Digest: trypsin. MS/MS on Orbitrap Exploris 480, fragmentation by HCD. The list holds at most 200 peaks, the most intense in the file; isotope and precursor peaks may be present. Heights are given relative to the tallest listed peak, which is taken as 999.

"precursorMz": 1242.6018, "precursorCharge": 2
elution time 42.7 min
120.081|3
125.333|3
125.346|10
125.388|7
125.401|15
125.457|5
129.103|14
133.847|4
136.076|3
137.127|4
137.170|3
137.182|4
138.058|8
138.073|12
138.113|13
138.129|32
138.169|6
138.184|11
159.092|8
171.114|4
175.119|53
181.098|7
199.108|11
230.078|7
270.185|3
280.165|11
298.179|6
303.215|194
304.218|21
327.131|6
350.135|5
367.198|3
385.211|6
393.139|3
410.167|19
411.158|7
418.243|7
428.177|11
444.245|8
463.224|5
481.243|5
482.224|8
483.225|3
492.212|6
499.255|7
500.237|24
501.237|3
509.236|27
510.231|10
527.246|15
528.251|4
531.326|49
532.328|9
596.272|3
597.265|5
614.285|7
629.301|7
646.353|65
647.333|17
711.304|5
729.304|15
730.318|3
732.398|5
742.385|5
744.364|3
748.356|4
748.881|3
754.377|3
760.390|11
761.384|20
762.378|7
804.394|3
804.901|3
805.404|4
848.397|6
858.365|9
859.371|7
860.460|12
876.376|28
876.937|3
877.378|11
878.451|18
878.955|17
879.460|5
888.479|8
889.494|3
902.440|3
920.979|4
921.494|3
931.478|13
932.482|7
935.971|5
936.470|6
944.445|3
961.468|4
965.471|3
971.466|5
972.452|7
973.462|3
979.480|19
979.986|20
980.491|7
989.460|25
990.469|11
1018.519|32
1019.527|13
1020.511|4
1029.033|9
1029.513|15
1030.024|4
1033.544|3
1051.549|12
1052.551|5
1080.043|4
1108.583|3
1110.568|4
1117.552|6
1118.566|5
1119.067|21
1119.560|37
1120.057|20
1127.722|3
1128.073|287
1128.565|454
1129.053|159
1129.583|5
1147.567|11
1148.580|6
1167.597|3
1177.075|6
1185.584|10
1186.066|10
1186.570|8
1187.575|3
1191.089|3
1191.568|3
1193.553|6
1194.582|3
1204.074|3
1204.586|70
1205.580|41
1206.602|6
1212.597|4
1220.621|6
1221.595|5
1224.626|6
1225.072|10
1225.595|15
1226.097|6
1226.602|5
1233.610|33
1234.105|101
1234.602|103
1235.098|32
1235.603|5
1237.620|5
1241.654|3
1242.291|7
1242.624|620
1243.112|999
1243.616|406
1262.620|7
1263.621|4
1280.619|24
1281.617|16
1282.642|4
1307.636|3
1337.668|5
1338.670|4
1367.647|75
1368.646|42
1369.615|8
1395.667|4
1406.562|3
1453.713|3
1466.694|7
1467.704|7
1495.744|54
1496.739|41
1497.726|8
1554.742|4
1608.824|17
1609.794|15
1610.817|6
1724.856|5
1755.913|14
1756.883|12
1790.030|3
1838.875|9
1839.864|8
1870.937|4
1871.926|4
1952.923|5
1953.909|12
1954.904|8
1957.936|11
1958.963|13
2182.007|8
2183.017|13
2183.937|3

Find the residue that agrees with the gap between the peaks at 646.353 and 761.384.
The spacing of 115.031 matches aspartate (D), whose residue mass is 115.027.

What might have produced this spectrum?
NDPTVSDFIKYGESAVDDIDKR
ID confidence: very strong, 99%
Lower-ranked matches: none found

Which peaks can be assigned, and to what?
1128.565,y20²⁺ iso1
1128.073,y20²⁺
303.215,y2
1234.602,precursor-NH3²⁺ iso1
1234.105,precursor-NH3²⁺
1367.647,y12
1204.586,y11
646.353,y5
1495.744,y13
175.119,y1
531.326,y4
1368.646,y12 iso1
1496.739,y13 iso1
1205.580,y11 iso1
1119.560,y20-NH3²⁺
1233.610,precursor-H2O²⁺
1235.098,precursor-NH3²⁺ iso2
1018.519,y9
876.376,b8
509.236,b5-H2O
989.460,b9
500.237,internal PTVSD
1280.619,b11
304.218,y2 iso1
1119.067,y20-H2O²⁺
979.986,y17²⁺ iso1
761.384,y6
1120.057,y20-NH3²⁺ iso1
410.167,b4-H2O
979.480,y17²⁺
878.451,y15²⁺
878.955,y15²⁺ iso1
1608.824,y14
1281.617,b11 iso1
729.304,b7
527.246,b5
1755.913,y15
1019.527,y9 iso1
2183.017,b20 iso1
931.478,y8
1953.909,b18
860.460,y7
877.378,b8 iso1
990.469,b9 iso1
1147.567,y10
1957.936,y17
199.108,internal PT
280.165,internal PTV-H2O
428.177,b4
510.231,b5-NH3
1185.584,y21²⁺
1838.875,b17
1029.033,y18²⁺
532.328,y4 iso1
858.365,b8-H2O
1839.864,b17 iso1
1954.904,b18 iso1
2182.007,b20
181.098,internal PT-H2O
418.243,y3
1262.620,b11-H2O
980.491,y17²⁺ iso2
932.482,y8 iso1
499.255,a5
614.285,b6
859.371,b8-H2O iso1
1466.694,b13
411.158,b4-NH3
230.078,b2
972.452,b9-NH3
1467.704,b13 iso1
1148.580,y10 iso1
327.131,b3
298.179,internal PTV
936.470,y16²⁺ iso1
1177.075,y21-NH3²⁺
385.211,internal PTVS
1117.552,b10
1235.603,precursor-NH3²⁺ iso3
971.466,b9-H2O
350.135,internal SDF
935.971,y16²⁺
879.460,y15²⁺ iso2
463.224,internal SDFI
711.304,b7-H2O
597.265,b6-NH3
1870.937,y16
1871.926,y16 iso1
961.468,a9
1263.621,b11-H2O iso1
171.114,internal AV
1020.511,y18-NH3²⁺
528.251,b5 iso1
120.081,imm. F
501.237,internal PTVSD iso1
136.076,imm. Y
596.272,b6-H2O
744.364,y6-NH3
973.462,b9-NH3 iso1

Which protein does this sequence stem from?
Methyl-coenzyme M reductase I, protein D (mcrD, Q6LWZ8, Methanococcus maripaludis), residues 113 to 134.